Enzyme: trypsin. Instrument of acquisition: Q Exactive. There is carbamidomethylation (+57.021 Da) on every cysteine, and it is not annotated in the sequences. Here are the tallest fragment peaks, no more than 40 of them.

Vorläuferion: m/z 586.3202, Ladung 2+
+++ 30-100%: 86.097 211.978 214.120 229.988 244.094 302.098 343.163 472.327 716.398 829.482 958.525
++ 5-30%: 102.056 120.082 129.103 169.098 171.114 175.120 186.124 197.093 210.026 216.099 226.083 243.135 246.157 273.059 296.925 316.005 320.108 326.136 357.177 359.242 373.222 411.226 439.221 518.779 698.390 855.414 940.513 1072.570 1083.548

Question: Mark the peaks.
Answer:
716.398  y(6)
829.482  y(7)
958.525  y(8)
214.120  b(2)
343.163  b(3)
472.327  y(4)
244.094  int NE
86.097  imm. L/I
1072.570  y(9)
197.093  b(2)-NH3
175.120  y(1)
246.157  y(2)
326.136  b(3)-NH3
359.242  y(3)
186.124  a(2)
940.513  y(8)-H2O
216.099  int NE-CO
357.177  int NEL
102.056  imm. E
698.390  y(6)-H2O
226.083  int NE-H2O
243.135  int EL
439.221  b(4)-NH3

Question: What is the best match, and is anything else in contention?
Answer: VNELEDLIAR [very strong, 99%]

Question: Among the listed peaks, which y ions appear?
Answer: y1, y2, y3, y4, y6, y7, y8 and y9.

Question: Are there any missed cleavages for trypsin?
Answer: It has none.

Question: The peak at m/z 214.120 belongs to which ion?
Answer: For m/z 214.120, the assignment is b(2): the first 2 residues (VN), charge 1+.

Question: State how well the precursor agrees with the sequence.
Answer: Against the calculated m/z of 586.3195, the error is +1.2 ppm.